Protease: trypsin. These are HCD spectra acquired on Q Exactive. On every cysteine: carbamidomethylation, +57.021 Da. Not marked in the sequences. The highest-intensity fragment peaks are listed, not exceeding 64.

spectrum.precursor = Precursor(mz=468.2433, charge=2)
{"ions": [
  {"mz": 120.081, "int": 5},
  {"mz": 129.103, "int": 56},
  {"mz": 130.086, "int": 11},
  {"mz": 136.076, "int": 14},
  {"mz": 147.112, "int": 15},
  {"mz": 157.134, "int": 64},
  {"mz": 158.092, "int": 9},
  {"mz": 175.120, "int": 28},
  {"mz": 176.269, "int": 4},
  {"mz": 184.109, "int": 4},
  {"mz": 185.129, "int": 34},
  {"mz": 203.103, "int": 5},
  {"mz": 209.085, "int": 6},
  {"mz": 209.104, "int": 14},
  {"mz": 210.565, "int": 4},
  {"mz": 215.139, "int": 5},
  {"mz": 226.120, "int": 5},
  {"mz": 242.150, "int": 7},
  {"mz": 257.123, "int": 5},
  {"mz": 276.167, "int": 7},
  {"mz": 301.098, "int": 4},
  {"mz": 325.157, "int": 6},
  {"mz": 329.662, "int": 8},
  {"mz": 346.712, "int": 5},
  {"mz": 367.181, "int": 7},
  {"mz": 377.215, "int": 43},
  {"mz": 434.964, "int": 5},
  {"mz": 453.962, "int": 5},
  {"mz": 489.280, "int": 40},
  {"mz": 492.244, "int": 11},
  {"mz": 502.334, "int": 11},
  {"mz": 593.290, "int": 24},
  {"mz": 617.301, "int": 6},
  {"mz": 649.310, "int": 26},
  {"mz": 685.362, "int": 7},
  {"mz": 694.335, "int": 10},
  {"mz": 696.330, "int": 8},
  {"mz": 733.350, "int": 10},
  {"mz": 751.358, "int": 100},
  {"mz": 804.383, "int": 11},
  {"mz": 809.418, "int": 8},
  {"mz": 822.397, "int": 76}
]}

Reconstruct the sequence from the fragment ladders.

The precursor is at m/z 468.2433, its charge is 2+, and its neutral mass is 934.472 Da.

Reading the y ions from the C-terminus, with water plus a proton (19.018) as the start:
y1 175.120: +156.102 = R
y2 276.167: +101.047 = T
y3 377.215: +101.048 = T
y4 492.244: +115.029 = D
y5 593.290: +101.046 = T
y6 694.335: +101.045 = T
y7 751.358: +57.023 = G
y8 822.397: +71.039 = A
Final y -> MH+: 113.08 = L/I

The b ions, taken from the N-terminus, build up from a proton (1.007):
b2 185.129: +184.122 = a gap consistent with A + L/I
b3 242.150: +57.021 = G

The match is IAGTTDTTR (calculated mass 934.472 Da). Caveat: nothing in these steps tells L from I.

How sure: almost certain, 99%
Fragment matches: {"y1+ +R": 175.120, "y2+ +T": 276.167, "y3+ +T": 377.215, "y4+ +D": 492.244, "y5+ +T": 593.290, "y6+ +T": 694.335, "y7+ +G": 751.358, "y8+ +A": 822.397, "b2+ +IA": 185.129, "b3+ +G": 242.150, "y1-NH3+": 158.092, "y7-H2O+": 733.350, "y7-H2O++": 367.181, "y8-H2O+": 804.383, "a2+": 157.134, "int(TT)": 203.103}